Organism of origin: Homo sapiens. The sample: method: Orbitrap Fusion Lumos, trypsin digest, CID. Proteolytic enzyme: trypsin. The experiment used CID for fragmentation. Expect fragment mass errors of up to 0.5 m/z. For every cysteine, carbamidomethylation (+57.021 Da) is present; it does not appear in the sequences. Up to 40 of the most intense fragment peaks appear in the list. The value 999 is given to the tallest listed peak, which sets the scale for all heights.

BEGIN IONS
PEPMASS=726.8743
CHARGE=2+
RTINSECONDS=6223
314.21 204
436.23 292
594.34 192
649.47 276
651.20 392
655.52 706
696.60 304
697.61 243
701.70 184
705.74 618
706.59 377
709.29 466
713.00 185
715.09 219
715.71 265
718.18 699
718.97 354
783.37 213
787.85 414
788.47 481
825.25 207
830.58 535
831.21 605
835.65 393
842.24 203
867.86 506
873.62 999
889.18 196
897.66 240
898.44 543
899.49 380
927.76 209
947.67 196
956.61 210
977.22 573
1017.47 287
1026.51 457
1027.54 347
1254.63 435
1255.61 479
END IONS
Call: VVDLQDTFVSAMK, secure
Modified residues: none
Elemental formula: C64H105N15O21S
Calculated monoisotopic mass: 1451.7330 Da
Share of listed intensity explained: 26%
Bonds covered: 6 of 12
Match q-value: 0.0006
From protein: Plasma serine protease inhibitor (SERPINA5, P05154)
Location: 138-150
Taxon: Homo sapiens
Neutral mass: 1451.734 Da
Cleavage: one end was not made by the enzyme
Residues the ladder does not order: T7-V9, S10-K13
Annotation:
314.21: b3
436.23: y4
718.18: precursor-H2O 2+
783.37: y7
898.44: y8
899.49: y8 M+1
1017.47: b9
1026.51: y9
1027.54: y9 M+1
1254.63: y11